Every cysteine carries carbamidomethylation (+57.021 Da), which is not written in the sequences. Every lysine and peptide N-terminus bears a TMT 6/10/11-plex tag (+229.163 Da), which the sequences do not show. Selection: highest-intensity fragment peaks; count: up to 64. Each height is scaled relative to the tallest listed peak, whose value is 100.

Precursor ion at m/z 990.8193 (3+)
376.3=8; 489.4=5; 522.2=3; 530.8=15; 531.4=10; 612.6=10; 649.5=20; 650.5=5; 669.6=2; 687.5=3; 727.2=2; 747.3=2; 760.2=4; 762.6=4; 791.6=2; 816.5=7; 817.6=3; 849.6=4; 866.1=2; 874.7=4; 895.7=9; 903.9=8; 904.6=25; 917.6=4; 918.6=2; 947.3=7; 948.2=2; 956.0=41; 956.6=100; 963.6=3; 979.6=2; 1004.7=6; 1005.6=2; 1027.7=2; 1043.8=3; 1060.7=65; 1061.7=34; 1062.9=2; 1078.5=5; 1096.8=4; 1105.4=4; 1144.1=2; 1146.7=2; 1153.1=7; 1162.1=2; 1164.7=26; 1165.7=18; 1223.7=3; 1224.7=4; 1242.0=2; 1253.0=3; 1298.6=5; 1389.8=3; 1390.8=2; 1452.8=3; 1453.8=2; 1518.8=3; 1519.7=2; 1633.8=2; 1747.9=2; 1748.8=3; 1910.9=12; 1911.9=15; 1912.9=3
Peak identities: 376.3 y1; 489.4 y2; 649.5 y3; 762.6 y4; 849.6 y5; 963.6 y6; 1060.7 y7; 530.8 y7(2+); 1223.7 y8; 612.6 y8(2+); 1452.8 y10; 791.6 y11(2+); 903.9 y13(2+); 1027.7 y15(2+); 687.5 b4; 816.5 b5; 917.6 b6; 1164.7 b8; 1389.8 b10; 1518.8 b11; 1633.8 b12; 1747.9 b13; 874.7 b13(2+); 1910.9 b14; 956.0 b14(2+); 895.7 y13-NH3(2+); 1146.7 b8-H2O; 650.5 y3 M+1; 918.6 b6 M+1; 1165.7 b8 M+1; 1390.8 b10 M+1; 1453.8 y10 M+1; 1519.7 b11 M+1; 1748.8 b13 M+1; 1911.9 b14 M+1
Best hit: LCLAETSCPQEDNYPNSLCIK
Chance of being right: 99%
Modified residues: only the fixed ones; Mass error: +0.7 ppm; Backbone bonds with an ion: 15 of 20; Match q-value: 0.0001; Protein match: E3 SUMO-protein ligase PIAS2 (PIAS2, O75928); Protein's organism: Homo sapiens; Neutral mass: 2969.436 Da; Stretches of unproven order: L1-A4, S7-C8, P9-Q10

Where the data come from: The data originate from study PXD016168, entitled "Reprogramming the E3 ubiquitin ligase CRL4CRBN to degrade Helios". Source organism: Homo sapiens. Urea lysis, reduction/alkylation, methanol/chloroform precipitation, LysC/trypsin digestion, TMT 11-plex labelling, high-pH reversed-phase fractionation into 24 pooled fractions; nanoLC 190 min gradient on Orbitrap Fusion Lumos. Conditions of this sample: run type: fraction series; strain: Jurkat; material: cells; health: T-cell acute lymphoblastic leukemia cell line; time: 4 hours; tmt channels: vehicle (DMSO) x3, ALV1 1 µM, ALV2 1 µM; fraction: 12. Proteolytic enzyme: trypsin. Instrument: Orbitrap Fusion Lumos (fragmentation by CID). Fragment tolerance: 0.5 m/z.